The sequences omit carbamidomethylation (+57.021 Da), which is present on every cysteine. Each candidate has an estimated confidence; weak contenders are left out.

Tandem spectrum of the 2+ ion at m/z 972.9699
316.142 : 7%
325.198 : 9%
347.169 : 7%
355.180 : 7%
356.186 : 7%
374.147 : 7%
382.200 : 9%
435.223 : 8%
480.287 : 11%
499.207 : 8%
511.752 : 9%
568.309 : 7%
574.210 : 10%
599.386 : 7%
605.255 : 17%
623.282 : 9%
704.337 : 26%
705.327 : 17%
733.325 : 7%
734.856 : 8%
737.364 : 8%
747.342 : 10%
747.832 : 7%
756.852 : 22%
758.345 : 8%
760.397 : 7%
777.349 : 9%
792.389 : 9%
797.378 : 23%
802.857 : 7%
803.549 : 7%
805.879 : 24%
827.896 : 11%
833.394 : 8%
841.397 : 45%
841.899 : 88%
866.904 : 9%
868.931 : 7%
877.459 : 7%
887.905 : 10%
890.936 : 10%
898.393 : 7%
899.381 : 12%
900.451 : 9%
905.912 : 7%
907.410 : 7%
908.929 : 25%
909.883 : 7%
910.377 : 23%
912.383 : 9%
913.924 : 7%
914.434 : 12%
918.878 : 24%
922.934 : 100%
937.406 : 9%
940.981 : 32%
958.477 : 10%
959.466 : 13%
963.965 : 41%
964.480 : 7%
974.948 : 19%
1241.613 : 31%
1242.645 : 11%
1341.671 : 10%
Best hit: LM[+15.9949]SQEVPEDWDKQPVK
Est. probability: 0.35
Fragment ions: 599.386 y5, 1241.613 y10, 605.255 b5, 704.337 b6, 907.410 y15-H2O^2, 841.397 b14-H2O^2, 963.965 precursor-H2O^2, 841.899 b14-H2O^2 iso1

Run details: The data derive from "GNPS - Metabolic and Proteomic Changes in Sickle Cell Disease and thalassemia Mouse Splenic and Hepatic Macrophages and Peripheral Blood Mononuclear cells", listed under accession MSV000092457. Sample source (organism): Mus musculus. Experimental condition: material: spleen macrophages; health: beta-thalassemia; genotype: Hbbth3/+ (heterozygous beta1/beta2 globin deletion). Protease: trypsin. Mass spectrometer: timsTOF Pro 2.